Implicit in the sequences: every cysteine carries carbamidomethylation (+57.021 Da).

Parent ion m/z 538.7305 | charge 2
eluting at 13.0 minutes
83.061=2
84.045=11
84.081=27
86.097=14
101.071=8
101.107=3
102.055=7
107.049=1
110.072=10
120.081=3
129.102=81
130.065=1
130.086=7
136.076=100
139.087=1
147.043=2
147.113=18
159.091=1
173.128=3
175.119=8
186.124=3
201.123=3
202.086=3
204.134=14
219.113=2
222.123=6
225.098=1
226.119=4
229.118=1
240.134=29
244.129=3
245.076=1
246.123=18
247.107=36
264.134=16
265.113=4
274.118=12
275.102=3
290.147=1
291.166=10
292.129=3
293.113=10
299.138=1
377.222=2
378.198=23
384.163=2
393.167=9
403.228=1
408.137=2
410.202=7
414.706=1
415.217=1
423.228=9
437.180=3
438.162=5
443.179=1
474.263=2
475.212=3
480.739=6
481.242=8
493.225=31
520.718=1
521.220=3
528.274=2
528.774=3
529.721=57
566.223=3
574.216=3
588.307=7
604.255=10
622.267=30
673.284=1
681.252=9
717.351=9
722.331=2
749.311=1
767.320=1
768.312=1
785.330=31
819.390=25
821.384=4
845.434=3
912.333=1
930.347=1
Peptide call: QYYEDSSGK, high
Mods: none
Protein match: Integrin beta-3 (ITGB3, P05106)
Residues: 694-702
Order not fixed by the main ion series: Q1-Y2
Labelled peaks: 147.113 -> y1 +K, 204.134 -> y2 +G, 291.166 -> y3 +S, 378.198 -> y4 +S, 493.225 -> y5 +D, 622.267 -> y6 +E, 785.330 -> y7 +Y, 393.167 -> y7²⁺, 292.129 -> b2 +QY, 930.347 -> b8, 129.102 -> y1-H2O, 130.086 -> y1-NH3, 186.124 -> y2-H2O, 475.212 -> y5-H2O, 604.255 -> y6-H2O, 767.320 -> y7-H2O, 384.163 -> y7-H2O²⁺, 274.118 -> b2-H2O, 275.102 -> b2-NH3, 437.180 -> b3-H2O, 438.162 -> b3-NH3, 566.223 -> b4-H2O, 681.252 -> b5-H2O, 912.333 -> b8-H2O, 101.071 -> a1, 264.134 -> a2, 529.721 -> prec-H2O²⁺, 245.076 -> int ED, 293.113 -> int YE, 408.137 -> int YED, 84.045 -> imm(E-H2O), 84.081 -> imm(K-NH3), 101.107 -> imm(K), 102.055 -> imm(E), 136.076 -> imm(Y)

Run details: Origin (species): Homo sapiens. Experimental condition: material: peripheral blood mononuclear cell nuclear extract; treatment: none (nuclear proteome); extract: nuclear extract, FASP digest; method: label-free, SAX fractionation; fraction: SAX pH 5. Fragmentation type: HCD.